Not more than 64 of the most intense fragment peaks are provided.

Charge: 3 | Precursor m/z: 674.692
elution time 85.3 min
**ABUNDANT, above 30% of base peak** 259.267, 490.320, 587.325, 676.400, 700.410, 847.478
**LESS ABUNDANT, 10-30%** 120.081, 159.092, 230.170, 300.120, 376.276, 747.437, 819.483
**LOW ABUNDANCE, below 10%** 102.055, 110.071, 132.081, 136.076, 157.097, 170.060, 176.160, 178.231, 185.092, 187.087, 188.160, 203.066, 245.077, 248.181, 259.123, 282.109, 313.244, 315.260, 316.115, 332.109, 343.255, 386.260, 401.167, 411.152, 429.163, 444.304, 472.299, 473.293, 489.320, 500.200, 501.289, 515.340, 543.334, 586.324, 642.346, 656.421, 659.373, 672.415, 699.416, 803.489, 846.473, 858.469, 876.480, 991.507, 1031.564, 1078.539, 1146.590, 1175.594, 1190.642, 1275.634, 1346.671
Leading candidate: (tmt)-LEDIFPSDEAWNK(tmt)
Probability: 99%
Share of listed intensity explained: 84%; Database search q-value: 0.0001; Source protein: Oligopeptidase PepF (pepF, O31605); Species: Bacillus subtilis
Peak assignments: 102.055 imm E | 120.081 imm F | 157.097 internal PS-CO | 159.092 imm W | 185.092 internal PS | 203.066 internal SD | 230.170 cleaved tag | 245.077 internal ED | 282.109 internal PSD-H2O | 300.120 internal PSD | 315.260 a1+ | 316.115 internal DEA | 332.109 internal SDE | 343.255 b1+ | 376.276 y1+ | 429.163 internal PSDE | 444.304 a2+ | 472.299 b2+ | 473.293 y2-NH3+ | 490.320 y2+ | 500.200 internal PSDEA | 587.325 b3+ | 659.373 y3-NH3+ | 672.415 a4+ | 676.400 y3+ | 700.410 b4+ | 747.437 y4+ | 819.483 a5+ | 847.478 b5+ | 858.469 y5-H2O+ | 876.480 y5+ | 991.507 y6+ | 1031.564 b7+ | 1078.539 y7+ | 1146.590 b8+ | 1175.594 y8+ | 1275.634 b9+ | 1346.671 b10+

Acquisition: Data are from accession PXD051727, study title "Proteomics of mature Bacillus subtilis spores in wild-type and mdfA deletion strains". The sample material stems from Bacillus subtilis PY79. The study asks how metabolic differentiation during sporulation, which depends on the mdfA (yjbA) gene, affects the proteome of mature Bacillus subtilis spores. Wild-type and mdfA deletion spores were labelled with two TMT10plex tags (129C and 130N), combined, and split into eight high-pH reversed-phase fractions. Conditions of this sample: strain: PY79; material: mature spores; extract: high pH reversed-phase peptide fraction; fraction: 4. The digesting enzyme was trypsin. Acquisition instrument: Orbitrap Fusion.